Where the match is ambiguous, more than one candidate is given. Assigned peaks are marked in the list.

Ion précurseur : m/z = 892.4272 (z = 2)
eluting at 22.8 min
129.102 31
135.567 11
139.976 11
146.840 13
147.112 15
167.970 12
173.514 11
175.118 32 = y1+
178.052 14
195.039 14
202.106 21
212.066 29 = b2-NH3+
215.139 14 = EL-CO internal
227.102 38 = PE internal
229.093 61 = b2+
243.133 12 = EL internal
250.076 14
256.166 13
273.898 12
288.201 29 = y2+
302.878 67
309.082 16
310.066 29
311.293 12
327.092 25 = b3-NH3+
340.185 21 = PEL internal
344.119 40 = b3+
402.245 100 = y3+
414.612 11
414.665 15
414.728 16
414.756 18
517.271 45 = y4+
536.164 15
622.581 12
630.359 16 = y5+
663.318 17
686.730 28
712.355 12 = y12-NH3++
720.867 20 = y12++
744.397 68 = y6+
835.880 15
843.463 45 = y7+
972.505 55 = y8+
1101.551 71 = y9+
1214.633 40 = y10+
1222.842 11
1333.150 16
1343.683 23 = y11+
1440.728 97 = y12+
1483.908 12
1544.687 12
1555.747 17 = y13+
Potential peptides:
1. NNDPELEEVNLN[+0.9840]NIR - 90%
2. NNDPELEEVNLNN[+0.9840]IR - 5%
The peaks do not settle the modification site.
Mods: deamidation on N12 | Elemental formula: C73H118N22O30 | Theoretical neutral mass: 1782.8384 Da | Bonds covered: 13 of 14 | Protein: Tropomodulin-1 (Tmod1, P49813) | Taxon: Mus musculus | Measured neutral mass: 1782.840 Da | Order not fixed by the main ion series: none

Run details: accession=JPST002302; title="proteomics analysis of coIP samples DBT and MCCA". The analysed material came from Mus musculus. Recorded for this sample: genotype: wild type; treatment: anti-MCCA antibody pull-down. For digestion, trypsin was used. Data were collected with HCD fragmentation on Q Exactive.